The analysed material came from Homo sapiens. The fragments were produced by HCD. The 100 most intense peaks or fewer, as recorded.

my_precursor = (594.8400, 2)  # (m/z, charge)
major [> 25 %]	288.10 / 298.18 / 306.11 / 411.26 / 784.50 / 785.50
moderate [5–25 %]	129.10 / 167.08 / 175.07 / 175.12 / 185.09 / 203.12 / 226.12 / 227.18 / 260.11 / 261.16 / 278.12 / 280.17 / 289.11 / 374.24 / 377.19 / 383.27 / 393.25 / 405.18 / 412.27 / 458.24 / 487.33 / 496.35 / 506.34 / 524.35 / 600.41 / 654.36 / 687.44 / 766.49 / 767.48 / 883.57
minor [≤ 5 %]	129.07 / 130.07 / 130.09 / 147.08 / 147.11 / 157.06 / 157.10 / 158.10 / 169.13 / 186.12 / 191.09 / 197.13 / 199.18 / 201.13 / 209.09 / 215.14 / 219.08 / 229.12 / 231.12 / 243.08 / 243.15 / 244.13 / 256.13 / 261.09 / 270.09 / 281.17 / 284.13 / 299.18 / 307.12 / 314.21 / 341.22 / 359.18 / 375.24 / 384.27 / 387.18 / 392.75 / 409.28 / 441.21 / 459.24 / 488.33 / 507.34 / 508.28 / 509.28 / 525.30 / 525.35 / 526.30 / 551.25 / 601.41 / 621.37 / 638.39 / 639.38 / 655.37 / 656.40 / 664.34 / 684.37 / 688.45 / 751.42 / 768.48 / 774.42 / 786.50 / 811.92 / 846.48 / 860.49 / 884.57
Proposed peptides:
1. SSMVPSILINK: high, 99%
Modified residues: none
Molecular formula: C52H93N13O16S
Theoretical neutral mass: 1187.6584 Da
Precursor mass error: +5.9 ppm
Matched intensity: 76%
Cleavages seen: 9 of 10
Precursor neutral mass: 1187.665 Da
Fragment matches:
- y_1-H2O, 129.10
- y_1-NH3, 130.09
- a_2, 147.08
- y_1, 147.11
- b_2-H2O, 157.06
- PS-CO internal, 157.10
- PS-H2O internal, 167.08
- VP-CO internal, 169.13
- b_2, 175.07
- PS internal, 185.09
- SM-CO internal, 191.09
- VP internal, 197.13
- IL-CO internal, 199.18
- SI internal, 201.13
- MV-CO internal, 203.12
- SM internal, 219.08
- IL internal, 227.18
- MV internal, 231.12
- y_2-H2O, 243.15
- y_2-NH3, 244.13
- y_2, 261.16
- a_3, 278.12
- PSI-H2O internal, 280.17
- PSI-H2O internal+i, 281.17
- b_3-H2O, 288.10
- b_3-H2O+i, 289.11
- PSI internal, 298.18
- PSI internal+i, 299.18
- b_3, 306.11
- b_3+i, 307.12
- SIL internal, 314.21
- LIN internal, 341.22
- y_3, 374.24
- y_3+i, 375.24
- a_4, 377.19
- b_4-H2O, 387.18
- y_7(2+), 392.75
- b_4, 405.18
- PSIL internal, 411.26
- PSIL internal+i, 412.27
- y_4, 487.33
- y_4+i, 488.33
- PSILI internal, 524.35
- PSILI internal+i, 525.35
- y_5, 600.41
- y_5+i, 601.41
- PSILIN internal, 638.39
- y_6, 687.44
- y_6+i, 688.45
- y_7-H2O, 766.49
- y_7-NH3, 767.48
- y_7-NH3+i, 768.48
- y_7, 784.50
- y_7+i, 785.50
- y_7+2i, 786.50
- y_8, 883.57
- y_8+i, 884.57